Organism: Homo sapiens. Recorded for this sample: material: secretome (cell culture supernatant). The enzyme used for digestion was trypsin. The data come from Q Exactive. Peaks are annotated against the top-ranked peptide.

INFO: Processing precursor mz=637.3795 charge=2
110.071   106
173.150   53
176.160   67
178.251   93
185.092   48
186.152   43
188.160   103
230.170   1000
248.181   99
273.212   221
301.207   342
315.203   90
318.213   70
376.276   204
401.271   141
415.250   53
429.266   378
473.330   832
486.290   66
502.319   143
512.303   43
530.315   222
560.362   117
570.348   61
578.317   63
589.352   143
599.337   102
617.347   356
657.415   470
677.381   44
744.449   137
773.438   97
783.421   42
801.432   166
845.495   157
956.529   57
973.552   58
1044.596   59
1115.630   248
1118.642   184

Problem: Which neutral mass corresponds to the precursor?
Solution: With 1.00728 as the proton mass, (m/z − 1.00728) × 2 = 1272.744 Da.

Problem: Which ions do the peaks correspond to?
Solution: 376.276: y1 +K(tmt), 473.330: y2 +P, 560.362: y3 +S, 657.415: y4 +P, 744.449: y5 +S, 845.495: y6 +T, 973.552: y7 +Q, 301.207: b1 +(tmt)-A, 429.266: b2 +Q, 530.315: b3 +T, 617.347: b4 +S, 801.432: b6 +PS, 956.529: y7-NH3, 512.303: b3-H2O, 599.337: b4-H2O, 783.421: b6-H2O, 273.212: a1, 401.271: a2, 502.319: a3, 589.352: a4, 773.438: a6, 185.092: internal SP, 230.170: tag ion

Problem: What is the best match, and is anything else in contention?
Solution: {"(tmt)-AQTSPSPK(tmt)": "very high"}

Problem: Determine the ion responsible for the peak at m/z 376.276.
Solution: The ion observed at m/z 376.276 is y1. It represents the last residue (K), charge 1+.